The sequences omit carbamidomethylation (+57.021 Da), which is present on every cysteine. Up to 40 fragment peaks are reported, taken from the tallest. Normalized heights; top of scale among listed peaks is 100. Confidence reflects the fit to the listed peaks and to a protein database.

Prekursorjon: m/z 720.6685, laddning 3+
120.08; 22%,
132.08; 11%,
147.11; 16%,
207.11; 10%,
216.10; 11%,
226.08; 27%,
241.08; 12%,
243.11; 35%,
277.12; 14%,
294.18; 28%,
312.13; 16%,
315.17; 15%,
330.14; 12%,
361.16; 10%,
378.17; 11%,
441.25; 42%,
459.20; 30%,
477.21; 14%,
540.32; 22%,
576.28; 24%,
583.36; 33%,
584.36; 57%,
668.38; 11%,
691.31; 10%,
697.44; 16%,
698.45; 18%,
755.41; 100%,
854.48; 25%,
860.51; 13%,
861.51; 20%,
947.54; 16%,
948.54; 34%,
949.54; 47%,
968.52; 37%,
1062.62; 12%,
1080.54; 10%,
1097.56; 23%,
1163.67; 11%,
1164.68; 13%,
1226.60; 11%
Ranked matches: {"NQSFVDDQEENVSQVFFK": "very high, 99%"}
Formula: C95H138N24O34 | Monoisotopic mass: 2158.9807 Da | Bond coverage: 15 of 17 | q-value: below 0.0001 | Protein match: DUF6821 domain-containing protein (KIW84_012363, A0A9D5BHD1) | Protein positions: 57-74
Ions assigned:
- 147.11: y(1)
- 294.18: y(2)
- 441.25: y(3)
- 540.32: y(4)
- 668.38: y(5)
- 755.41: y(6)
- 854.48: y(7)
- 968.52: y(8)
- 1097.56: y(9)
- 1226.60: y(10)
- 243.11: b(2)
- 330.14: b(3)
- 477.21: b(4)
- 576.28: b(5)
- 691.31: b(6)
- 1080.54: y(9)-NH3
- 226.08: b(2)-NH3
- 312.13: b(3)-H2O
- 459.20: b(4)-H2O
- 216.10: QS internal
- 315.17: VSQ internal
- 120.08: imm F

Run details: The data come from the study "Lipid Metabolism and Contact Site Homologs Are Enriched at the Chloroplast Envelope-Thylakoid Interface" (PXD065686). The sample was prepared from Lathyrus oleraceus. The sample: material: chloroplast membrane fraction; extract: sucrose gradient membrane fraction, in-gel tryptic digest. Proteolytic enzyme: trypsin. Mass spectrometer used: Orbitrap Eclipse.